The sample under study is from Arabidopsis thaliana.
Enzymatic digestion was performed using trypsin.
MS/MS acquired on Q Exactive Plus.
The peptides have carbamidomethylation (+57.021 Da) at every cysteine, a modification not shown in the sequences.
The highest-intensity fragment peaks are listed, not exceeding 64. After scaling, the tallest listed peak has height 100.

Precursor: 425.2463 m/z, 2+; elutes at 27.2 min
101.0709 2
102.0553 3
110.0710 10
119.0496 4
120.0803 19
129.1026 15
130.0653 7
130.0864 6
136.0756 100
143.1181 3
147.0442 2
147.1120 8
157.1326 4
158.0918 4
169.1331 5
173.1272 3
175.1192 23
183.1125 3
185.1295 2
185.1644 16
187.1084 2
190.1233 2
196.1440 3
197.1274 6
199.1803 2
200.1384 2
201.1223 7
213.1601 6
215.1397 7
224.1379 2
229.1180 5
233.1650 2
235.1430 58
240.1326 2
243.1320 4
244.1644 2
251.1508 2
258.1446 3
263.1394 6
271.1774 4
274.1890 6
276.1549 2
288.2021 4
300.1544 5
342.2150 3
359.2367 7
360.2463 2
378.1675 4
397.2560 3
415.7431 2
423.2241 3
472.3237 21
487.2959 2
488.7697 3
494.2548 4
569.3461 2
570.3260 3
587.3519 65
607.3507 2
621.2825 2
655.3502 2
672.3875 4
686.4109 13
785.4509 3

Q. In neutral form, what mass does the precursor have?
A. It is 848.478 Da, since (m/z − 1.00728) × 2 gives that value.

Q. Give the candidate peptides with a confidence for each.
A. YVDLALR - 99%

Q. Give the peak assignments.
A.
175.1192,y1+
288.2021,y2+
359.2367,y3+
472.3237,y4+
587.3519,y5+
686.4109,y6+
263.1394,b2+
378.1675,b3+
158.0918,y1-NH3+
271.1774,y2-NH3+
342.2150,y3-NH3+
569.3461,y5-H2O+
570.3260,y5-NH3+
235.1430,a2+
157.1326,internal LA-CO
185.1295,internal LA
201.1223,internal DL-CO
229.1180,internal DL
300.1544,internal DLA
136.0756,imm. Y

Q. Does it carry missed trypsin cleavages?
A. There are none.

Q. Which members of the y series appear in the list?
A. y1, y2, y3, y4, y5 and y6.

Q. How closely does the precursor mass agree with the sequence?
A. The m/z calculates to 425.2451, so the error is +2.9 ppm.